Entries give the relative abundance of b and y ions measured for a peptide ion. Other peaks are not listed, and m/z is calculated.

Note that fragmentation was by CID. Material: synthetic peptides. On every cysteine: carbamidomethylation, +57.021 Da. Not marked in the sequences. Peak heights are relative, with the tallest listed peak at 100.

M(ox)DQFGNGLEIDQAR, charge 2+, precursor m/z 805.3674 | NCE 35
731.368: 100.0 [y6]
1072.538: 94.3 [y10]
489.242: 86.0 [y4]
901.474: 73.3 [y8]
1219.607: 69.9 [y11]
602.326: 62.9 [y5]
391.128: 32.6 [b3]
374.215: 32.2 [y3]
538.197: 31.5 [b4]
1121.493: 28.6 [b10]
844.452: 28.3 [y7]
1015.517: 27.9 [y9]
674.336: 25.7 [y12++]
1008.409: 20.6 [b9]
709.261: 20.0 [b6]
1236.520: 17.9 [b11]
879.367: 14.5 [b8]
1435.616: 10.8 [b13]
766.282: 10.3 [b7]
1347.665: 9.8 [y12]
595.218: 7.8 [b5]
1364.579: 5.2 [b12]
263.070: 5.1 [b2]
610.307: 4.7 [y11++]
1462.692: 4.4 [y13]
246.156: 4.1 [y2]
508.262: 0.8 [y9++]
451.241: 0.3 [y8++]

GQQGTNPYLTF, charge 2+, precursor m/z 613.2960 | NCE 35
754.377: 100.0 [y6]
472.215: 77.2 [b5]
640.334: 76.5 [y5]
586.258: 73.0 [b6]
1060.506: 47.3 [b10]
912.446: 31.9 [y8]
959.458: 31.0 [b9]
267.134: 22.9 [y2]
846.374: 22.7 [b8]
314.146: 11.9 [b3]
380.218: 11.7 [y3]
543.281: 7.7 [y4]
371.167: 3.5 [b4]
855.425: 3.0 [y7]
186.087: 2.5 [b2]
1040.505: 2.5 [y9]
683.311: 2.2 [b7]
1168.563: 0.6 [y10]

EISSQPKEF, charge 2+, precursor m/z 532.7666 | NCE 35
520.277: 100.0 [y4]
822.399: 29.1 [y7]
411.703: 12.0 [y7++]
648.335: 8.7 [y5]
423.224: 8.3 [y3]
899.447: 8.3 [b8]
735.367: 8.2 [y6]
166.086: 6.4 [y1]
450.227: 6.2 [b8++]
545.257: 5.8 [b5]
243.134: 5.5 [b2]
770.404: 4.4 [b7]
295.129: 2.9 [y2]
642.309: 2.6 [b6]
468.245: 2.2 [y8++]
417.198: 2.2 [b4]
368.187: 1.5 [y6++]
330.166: 1.2 [b3]
324.671: 0.6 [y5++]
935.483: 0.2 [y8]

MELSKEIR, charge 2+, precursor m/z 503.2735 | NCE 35
373.232: 100.0 [y6++]
745.457: 97.6 [y6]
288.203: 86.0 [y2]
632.373: 82.6 [y5]
718.344: 55.2 [b6]
261.090: 51.7 [b2]
545.341: 28.8 [y4]
417.246: 24.2 [y3]
437.753: 22.3 [y7++]
874.499: 18.4 [y7]
589.301: 9.3 [b5]
175.119: 8.6 [y1]
461.206: 7.9 [b4]
316.690: 6.3 [y5++]
831.428: 5.8 [b7]
273.174: 3.4 [y4++]
416.218: 1.8 [b7++]
295.154: 0.2 [b5++]

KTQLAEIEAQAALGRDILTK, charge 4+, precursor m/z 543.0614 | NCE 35
628.870: 100.0 [y12++]
693.391: 95.5 [y13++]
671.372: 36.8 [b6]
593.351: 31.9 [y11++]
749.933: 29.8 [y14++]
814.454: 29.0 [y15++]
493.803: 28.6 [y9++]
529.322: 28.3 [y10++]
457.253: 22.9 [b8++]
458.285: 19.4 [y8++]
492.772: 12.5 [b9++]
471.293: 12.0 [b4]
684.380: 11.5 [b13++]
784.456: 10.9 [b7]
392.732: 10.0 [b7++]
462.596: 9.1 [y13+++]
401.743: 7.8 [y7++]
592.320: 7.6 [b11++]
336.190: 6.8 [b6++]
271.668: 6.7 [b5++]
566.984: 5.3 [y16+++]
913.499: 4.8 [b8]
627.838: 4.7 [b12++]
395.903: 3.8 [y11+++]
556.801: 3.0 [b10++]
358.208: 3.0 [b3]
527.630: 2.1 [b15+++]
681.048: 1.6 [y19+++]
329.538: 1.2 [y9+++]
984.536: 1.1 [b9]
474.329: 1.1 [y4]
230.150: 1.0 [b2]
373.232: 0.9 [y6++]
849.973: 0.9 [y16++]
589.356: 0.9 [y5]
361.245: 0.9 [y3]
641.362: 0.8 [b18+++]
915.562: 0.8 [y8]
236.150: 0.6 [b4++]
848.455: 0.3 [b16++]
353.217: 0.3 [y10+++]
745.457: 0.3 [y6]
603.667: 0.3 [b17+++]
906.515: 0.2 [y17++]
647.365: 0.2 [y18+++]
305.859: 0.2 [y8+++]
268.164: 0.2 [y7+++]
249.157: 0.2 [y6+++]
986.599: 0.2 [y9]
248.160: 0.2 [y2]
295.181: 0.2 [y5++]
904.997: 0.2 [b17++]
802.478: 0.2 [y7]
543.305: 0.1 [y15+++]
1057.636: 0.1 [y10]
237.668: 0.1 [y4++]
181.126: 0.1 [y3++]
1254.669: 0.1 [b12]
970.544: 0.1 [y18++]
1112.595: 0.1 [b10]
179.608: 0.1 [b3++]
542.330: 0.1 [b5]
961.539: 0.1 [b18++]

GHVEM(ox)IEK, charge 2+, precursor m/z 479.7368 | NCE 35
764.386: 100.0 [y6]
195.088: 57.1 [b2]
665.317: 48.9 [y5]
294.156: 27.2 [b3]
812.361: 18.9 [b7]
451.226: 16.6 [y7++]
683.318: 10.2 [b6]
276.155: 10.1 [y2]
423.199: 8.0 [b4]
536.275: 6.7 [y4]
570.234: 4.9 [b5]
389.239: 3.9 [y3]
147.113: 3.8 [y1]
406.684: 1.1 [b7++]
342.163: 0.8 [b6++]
333.162: 0.4 [y5++]
212.103: 0.2 [b4++]
382.697: 0.2 [y6++]

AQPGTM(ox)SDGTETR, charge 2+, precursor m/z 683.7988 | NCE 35
584.251: 100.0 [y11++]
1167.495: 14.1 [y11]
765.337: 1.1 [y7]
602.260: 1.0 [b6]
563.278: 0.8 [y5]
200.103: 0.6 [b2]
276.167: 0.6 [y2]
804.319: 0.5 [b8]
912.373: 0.5 [y8]
1070.442: 0.4 [y10]
1091.431: 0.3 [b11]
1013.420: 0.3 [y9]
405.209: 0.3 [y3]
678.305: 0.3 [y6]
1192.479: 0.2 [b12]
455.225: 0.2 [b5]
962.388: 0.1 [b10]
297.156: 0.1 [b3]
354.177: 0.1 [b4]
535.725: 0.1 [y10++]
506.257: 0.1 [y4]

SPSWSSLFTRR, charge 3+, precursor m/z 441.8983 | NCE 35
570.301: 100.0 [y9++]
433.746: 32.3 [y7++]
526.785: 25.9 [y8++]
185.092: 20.1 [b2]
432.268: 13.5 [y3]
618.828: 13.0 [y10++]
545.235: 10.4 [b5]
390.230: 4.2 [y6++]
575.288: 4.1 [b10++]
272.124: 3.2 [b3]
175.119: 3.2 [y1]
166.114: 2.2 [y2++]
458.203: 1.3 [b4]
290.172: 1.1 [y4++]
331.220: 0.6 [y2]
579.336: 0.6 [y4]
632.267: 0.3 [b6]
745.352: 0.2 [b7]
692.420: 0.1 [y5]

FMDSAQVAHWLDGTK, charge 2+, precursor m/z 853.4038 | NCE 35
927.468: 100.0 [y8]
656.836: 59.4 [y12++]
719.372: 53.5 [y6]
1401.626: 50.7 [b12]
1026.537: 45.4 [y9]
714.349: 42.2 [y13++]
987.435: 30.8 [b9]
305.182: 27.5 [y3]
1154.595: 23.3 [y10]
779.339: 22.9 [b7]
779.870: 22.9 [y14++]
533.293: 21.8 [y5]
1286.599: 18.8 [b11]
780.351: 18.3 [b14++]
1173.515: 18.0 [b10]
420.209: 16.4 [y4]
552.212: 12.8 [b5]
1225.632: 12.1 [y11]
1427.691: 11.3 [y13]
680.271: 8.7 [b6]
394.143: 8.1 [b3]
1312.664: 7.6 [y12]
613.320: 7.0 [y11++]
1559.695: 5.9 [b14]
701.316: 5.4 [b12++]
481.175: 3.7 [b4]
856.431: 3.1 [y7]
1458.647: 2.5 [b13]
279.116: 2.5 [b2]
577.801: 2.2 [y10++]
587.261: 1.7 [b10++]
428.719: 1.1 [y7++]
1558.732: 1.1 [y14]
494.221: 0.9 [b9++]
248.160: 0.7 [y2]
464.238: 0.6 [y8++]

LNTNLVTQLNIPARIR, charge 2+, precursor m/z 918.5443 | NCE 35
612.394: 100.0 [y5]
1661.970: 66.8 [b15]
1181.711: 58.4 [y10]
804.981: 41.7 [y14++]
725.478: 40.8 [y6]
697.436: 39.9 [y12++]
1224.695: 37.4 [b11]
839.521: 36.9 [y7]
952.605: 29.8 [y8]
556.309: 28.8 [b5]
1548.886: 28.8 [b14]
655.377: 26.1 [b6]
754.457: 24.9 [y13++]
774.946: 22.8 [b14++]
1280.780: 22.6 [y11]
443.225: 22.4 [b4]
862.002: 20.6 [y15++]
884.484: 20.4 [b8]
640.893: 20.0 [y11++]
1111.611: 19.9 [b10]
997.568: 18.4 [b9]
540.835: 15.5 [y9++]
329.182: 14.9 [b3]
1080.664: 14.8 [y9]
831.489: 13.7 [b15++]
591.359: 11.5 [y10++]
444.304: 10.6 [y3]
756.425: 10.4 [b7]
288.203: 9.2 [y2]
1393.864: 4.1 [y12]
515.341: 3.8 [y4]
1392.785: 2.5 [b13]
1321.747: 1.2 [b12]
1507.907: 1.1 [y13]
1608.954: 0.7 [y14]